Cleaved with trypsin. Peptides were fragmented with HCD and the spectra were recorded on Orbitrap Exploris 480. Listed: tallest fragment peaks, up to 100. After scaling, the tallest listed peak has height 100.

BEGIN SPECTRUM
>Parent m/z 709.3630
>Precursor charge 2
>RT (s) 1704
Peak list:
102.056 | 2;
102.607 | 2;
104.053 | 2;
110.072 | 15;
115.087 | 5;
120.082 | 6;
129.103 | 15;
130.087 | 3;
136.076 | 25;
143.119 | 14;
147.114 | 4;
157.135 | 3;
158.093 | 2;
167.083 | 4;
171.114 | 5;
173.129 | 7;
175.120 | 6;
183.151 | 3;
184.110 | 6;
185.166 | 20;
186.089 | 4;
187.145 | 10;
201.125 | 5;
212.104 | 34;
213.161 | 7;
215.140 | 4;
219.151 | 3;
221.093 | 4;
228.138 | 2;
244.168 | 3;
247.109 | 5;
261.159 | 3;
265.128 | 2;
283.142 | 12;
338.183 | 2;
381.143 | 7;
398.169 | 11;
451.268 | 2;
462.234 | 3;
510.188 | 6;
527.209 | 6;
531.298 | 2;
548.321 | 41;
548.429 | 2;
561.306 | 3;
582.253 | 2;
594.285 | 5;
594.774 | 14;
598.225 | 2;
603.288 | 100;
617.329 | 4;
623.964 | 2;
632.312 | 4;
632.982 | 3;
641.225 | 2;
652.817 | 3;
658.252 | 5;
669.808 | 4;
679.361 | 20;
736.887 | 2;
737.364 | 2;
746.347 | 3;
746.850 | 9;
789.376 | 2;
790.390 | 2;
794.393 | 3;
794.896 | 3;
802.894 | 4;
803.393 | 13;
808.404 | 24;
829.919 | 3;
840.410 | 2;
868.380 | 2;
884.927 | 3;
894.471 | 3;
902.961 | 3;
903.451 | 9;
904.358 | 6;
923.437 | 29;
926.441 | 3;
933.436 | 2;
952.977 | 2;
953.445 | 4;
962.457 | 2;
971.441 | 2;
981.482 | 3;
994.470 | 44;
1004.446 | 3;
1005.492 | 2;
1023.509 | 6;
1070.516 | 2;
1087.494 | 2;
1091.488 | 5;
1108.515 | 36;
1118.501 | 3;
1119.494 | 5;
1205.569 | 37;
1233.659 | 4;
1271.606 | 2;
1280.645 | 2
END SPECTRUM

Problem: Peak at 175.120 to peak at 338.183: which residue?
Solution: Peak-to-peak difference 163.063; matches tyrosine (Y), residue mass 163.063.

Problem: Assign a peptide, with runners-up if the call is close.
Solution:
1. LVPNADEMPLYR [0.99]

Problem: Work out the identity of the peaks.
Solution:
102.056  E immonium
104.053  M immonium
136.076  Y immonium
158.093  y1-NH3
175.120  y1
184.110  int PN-CO
185.166  a2
212.104  int PN
213.161  b2
338.183  y2
398.169  int PNAD
451.268  y3
527.209  int PNADE
531.298  y4-NH3
548.321  y4
594.285  y10-H2O++
594.774  y10-NH3++
603.288  y10++
652.817  y11++
658.252  int PNADEM
679.361  y5
790.390  y6-H2O
808.404  y6
923.437  y7
994.470  y8
1091.488  y9-NH3
1108.515  y9
1205.569  y10
Apparently also in the isolation window: GQPIESVDFAVTR, charge 2, m/z 709.87; its peaks: b2 186.089, b3 283.142, y8 894.471, y9 1023.509, y11 1233.659